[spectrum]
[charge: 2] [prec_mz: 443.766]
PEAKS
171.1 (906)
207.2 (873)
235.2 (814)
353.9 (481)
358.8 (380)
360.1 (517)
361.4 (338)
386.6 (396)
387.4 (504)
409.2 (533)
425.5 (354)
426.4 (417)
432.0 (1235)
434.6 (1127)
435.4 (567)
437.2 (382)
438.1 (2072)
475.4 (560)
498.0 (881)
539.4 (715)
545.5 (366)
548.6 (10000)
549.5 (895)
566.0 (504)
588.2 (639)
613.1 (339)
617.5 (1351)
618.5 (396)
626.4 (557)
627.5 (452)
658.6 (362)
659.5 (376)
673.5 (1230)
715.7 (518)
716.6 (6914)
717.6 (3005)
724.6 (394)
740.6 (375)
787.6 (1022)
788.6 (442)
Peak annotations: 617.5 [y5]; 716.6 [y6 +V]; 787.6 [y7 +A]; 171.1 [b2 +VA]; 740.6 [b7]; 618.5 [y5 isotope]; 717.6 [y6 isotope]; 788.6 [y7 isotope]
Rank 1: VAVDELLK
Estimated confidence: 98%
Elemental formula: C40H71N9O13; Theoretical neutral mass: 885.5171 Da; Intensity explained: 33%; Cleavages seen: 4 of 7; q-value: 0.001; Protein: J domain-containing protein (SELMODRAFT_446768, D8SU60); Location: 331-338; Protein's organism: Selaginella moellendorffii; Precursor neutral mass: 885.517 Da

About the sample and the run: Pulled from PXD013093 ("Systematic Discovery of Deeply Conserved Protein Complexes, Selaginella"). The sample was sourced from Selaginella moellendorffii. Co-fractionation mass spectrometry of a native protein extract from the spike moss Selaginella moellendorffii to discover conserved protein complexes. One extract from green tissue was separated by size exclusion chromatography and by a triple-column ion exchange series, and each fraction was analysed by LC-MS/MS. Sample conditions: run type: fraction series; material: green tissue; extract: native protein extract, size exclusion chromatography; fraction: SEC fraction 20. Enzyme used for proteolysis: trypsin. For these measurements the instrument was Orbitrap Fusion Lumos. Fragments were measured at unit resolution, so match them within 0.5 m/z.